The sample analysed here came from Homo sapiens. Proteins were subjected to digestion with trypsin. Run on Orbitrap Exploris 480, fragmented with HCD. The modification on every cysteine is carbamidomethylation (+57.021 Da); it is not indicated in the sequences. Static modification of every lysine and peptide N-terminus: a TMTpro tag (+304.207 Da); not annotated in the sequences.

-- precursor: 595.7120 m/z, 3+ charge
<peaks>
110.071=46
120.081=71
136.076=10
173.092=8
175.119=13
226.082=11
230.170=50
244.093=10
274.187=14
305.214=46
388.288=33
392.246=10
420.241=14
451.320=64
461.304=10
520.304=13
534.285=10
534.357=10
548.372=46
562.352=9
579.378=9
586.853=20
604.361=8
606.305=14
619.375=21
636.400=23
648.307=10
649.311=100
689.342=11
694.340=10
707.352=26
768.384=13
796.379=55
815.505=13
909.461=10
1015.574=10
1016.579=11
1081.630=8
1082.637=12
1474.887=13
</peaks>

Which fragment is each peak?
451.320 -> y_1 +K | 548.372 -> y_2 +P | 392.246 -> b_1 +S | 520.304 -> b_2 +Q | 619.375 -> b_3 +V | 305.214 -> tag ion

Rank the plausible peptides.
#1 SQVWKPK [98%]
Likely co-fragmented peptide: DNDFINEGQK, 3+, precursor 596.65. Ions: 534.285 -> b_2 | 579.378 -> y_2 | 636.400 -> y_3 | 649.311 -> b_3 | 796.379 -> b_4 | 909.461 -> b_5